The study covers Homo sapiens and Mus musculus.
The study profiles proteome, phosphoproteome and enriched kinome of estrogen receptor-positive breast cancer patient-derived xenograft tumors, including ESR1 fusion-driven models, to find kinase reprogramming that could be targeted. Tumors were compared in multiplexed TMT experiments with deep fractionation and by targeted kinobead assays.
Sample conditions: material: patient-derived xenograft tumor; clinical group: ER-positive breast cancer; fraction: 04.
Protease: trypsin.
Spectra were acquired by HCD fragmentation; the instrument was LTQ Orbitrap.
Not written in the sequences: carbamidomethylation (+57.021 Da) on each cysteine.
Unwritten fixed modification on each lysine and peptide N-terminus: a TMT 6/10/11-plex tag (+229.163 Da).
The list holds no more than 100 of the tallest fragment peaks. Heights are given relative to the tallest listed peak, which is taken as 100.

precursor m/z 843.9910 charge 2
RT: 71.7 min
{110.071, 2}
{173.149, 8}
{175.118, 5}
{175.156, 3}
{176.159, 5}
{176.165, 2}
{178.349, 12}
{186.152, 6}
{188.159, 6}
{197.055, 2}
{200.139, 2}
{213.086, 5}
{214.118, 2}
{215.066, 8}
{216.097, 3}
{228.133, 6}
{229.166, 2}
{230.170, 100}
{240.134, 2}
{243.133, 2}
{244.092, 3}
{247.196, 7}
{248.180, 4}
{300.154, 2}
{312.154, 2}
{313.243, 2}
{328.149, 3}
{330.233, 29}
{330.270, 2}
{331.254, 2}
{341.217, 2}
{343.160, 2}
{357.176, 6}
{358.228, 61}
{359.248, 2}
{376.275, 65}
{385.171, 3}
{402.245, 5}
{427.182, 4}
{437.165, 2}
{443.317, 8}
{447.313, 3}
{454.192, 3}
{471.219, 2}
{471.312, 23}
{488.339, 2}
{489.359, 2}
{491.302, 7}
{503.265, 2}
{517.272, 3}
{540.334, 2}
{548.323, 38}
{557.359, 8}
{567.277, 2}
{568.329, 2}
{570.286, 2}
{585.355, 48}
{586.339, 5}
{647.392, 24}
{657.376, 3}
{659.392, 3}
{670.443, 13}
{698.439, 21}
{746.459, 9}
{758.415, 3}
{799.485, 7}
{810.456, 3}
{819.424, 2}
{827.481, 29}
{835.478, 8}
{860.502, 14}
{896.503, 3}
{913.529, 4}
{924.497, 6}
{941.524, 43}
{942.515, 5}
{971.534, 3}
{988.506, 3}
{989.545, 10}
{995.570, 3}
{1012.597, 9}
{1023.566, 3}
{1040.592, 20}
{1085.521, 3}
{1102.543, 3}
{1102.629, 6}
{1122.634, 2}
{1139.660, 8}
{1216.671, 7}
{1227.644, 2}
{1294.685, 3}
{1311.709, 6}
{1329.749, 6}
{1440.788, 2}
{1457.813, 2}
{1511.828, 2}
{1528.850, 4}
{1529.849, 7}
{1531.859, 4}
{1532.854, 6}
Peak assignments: {"200.14": "internal LN-CO", "214.12": "internal NV", "216.10": "internal EN-CO", "228.13": "internal LN", "230.17": "cleaved tag", "243.13": "internal LE", "244.09": "internal EN", "330.23": "a_1", "341.22": "internal LNL", "343.16": "internal ENV", "357.18": "internal NLE", "358.23": "b_1", "359.25": "y_1-NH3", "376.28": "y_1", "443.32": "a_2", "471.22": "internal NLEN", "471.31": "b_2", "491.30": "y_2", "548.32": "y_3", "557.36": "a_3", "568.33": "b_3-NH3", "585.36": "b_3", "647.39": "y_4", "670.44": "a_4", "698.44": "b_4", "746.46": "y_5", "799.49": "a_5", "810.46": "b_5-NH3", "827.48": "b_5", "835.48": "precursor-NH3++", "860.50": "y_6", "913.53": "a_6", "924.50": "b_6-NH3", "941.52": "b_6", "971.53": "y_7-H2O", "989.55": "y_7", "1012.60": "a_7", "1023.57": "b_7-NH3", "1040.59": "b_7", "1102.63": "y_8", "1122.63": "b_8-NH3", "1139.66": "b_8", "1216.67": "y_9", "1294.69": "b_10-NH3", "1311.71": "b_10", "1329.75": "y_10"}
Proposed sequence: QLNLENVVGDK (confidence 99%)
Calculated mass: 1685.9718 Da
Error: -2.6 ppm
Intensity explained: 78%
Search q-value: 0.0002
Neutral mass: 1685.967 Da
Order taken from the database: none